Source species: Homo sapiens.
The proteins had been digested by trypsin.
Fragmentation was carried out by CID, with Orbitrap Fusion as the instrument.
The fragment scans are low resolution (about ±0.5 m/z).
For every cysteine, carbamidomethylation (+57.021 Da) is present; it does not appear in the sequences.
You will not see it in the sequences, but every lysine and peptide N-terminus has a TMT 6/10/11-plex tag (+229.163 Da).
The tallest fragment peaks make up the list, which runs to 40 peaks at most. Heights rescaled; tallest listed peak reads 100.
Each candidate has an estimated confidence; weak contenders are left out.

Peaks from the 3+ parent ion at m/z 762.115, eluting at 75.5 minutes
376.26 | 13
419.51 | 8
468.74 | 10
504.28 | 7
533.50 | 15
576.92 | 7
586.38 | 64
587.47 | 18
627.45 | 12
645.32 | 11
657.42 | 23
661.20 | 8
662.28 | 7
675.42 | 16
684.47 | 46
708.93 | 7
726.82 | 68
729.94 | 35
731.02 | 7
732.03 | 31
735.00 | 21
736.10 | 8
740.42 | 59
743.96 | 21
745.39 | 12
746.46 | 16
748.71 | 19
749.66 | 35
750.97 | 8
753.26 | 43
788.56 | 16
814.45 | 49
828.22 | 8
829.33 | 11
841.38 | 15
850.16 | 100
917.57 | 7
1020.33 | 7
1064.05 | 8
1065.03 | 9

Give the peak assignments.
376.26 y1
419.51 b3 2+
468.74 b4 2+
533.50 b5 2+
576.92 b6 2+
586.38 y3
627.45 b7 2+
657.42 y4
684.47 b8 2+
788.56 y5
814.45 b10 2+
850.16 b11 2+
917.57 y6

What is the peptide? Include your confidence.
KHLVESTNEMAPLK
How sure: 99%
Alternative assignments: none

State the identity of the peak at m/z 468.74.
m/z 468.74: b4 2+, the first 4 residues (KHLV), charge 2+.